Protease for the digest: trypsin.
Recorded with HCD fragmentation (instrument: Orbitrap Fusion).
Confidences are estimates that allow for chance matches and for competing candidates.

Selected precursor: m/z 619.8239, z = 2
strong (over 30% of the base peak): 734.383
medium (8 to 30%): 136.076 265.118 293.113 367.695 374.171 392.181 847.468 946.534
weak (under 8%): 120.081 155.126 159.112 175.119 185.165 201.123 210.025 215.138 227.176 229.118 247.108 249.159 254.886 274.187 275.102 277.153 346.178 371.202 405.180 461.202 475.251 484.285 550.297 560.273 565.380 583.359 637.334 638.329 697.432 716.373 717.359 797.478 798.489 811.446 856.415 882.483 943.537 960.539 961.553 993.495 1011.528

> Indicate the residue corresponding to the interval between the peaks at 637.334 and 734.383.
A gap of 97.049 fits proline (P), residue mass 97.053.

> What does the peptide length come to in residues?
A total of 10 residues.

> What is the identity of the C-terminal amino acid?
It is arginine (R).

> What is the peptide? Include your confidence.
1. EYVLPSFEVR, probability 99%

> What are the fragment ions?
y6 (734.383); b2 (293.113); y7 (847.468); a2 (265.118); y8 (946.534); imm(Y) (136.076); b3 (392.181); b3-H2O (374.171); y6++ (367.695); y5 (637.334); y2 (274.187); internal EV-CO (201.123); b2-H2O (275.102); y6-NH3 (717.359); y1 (175.119); y4 (550.297); y6-H2O (716.373); internal PSFE (461.202); imm(F) (120.081); internal EV (229.118); internal PSFEV (560.273)

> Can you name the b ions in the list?
b2 and b3.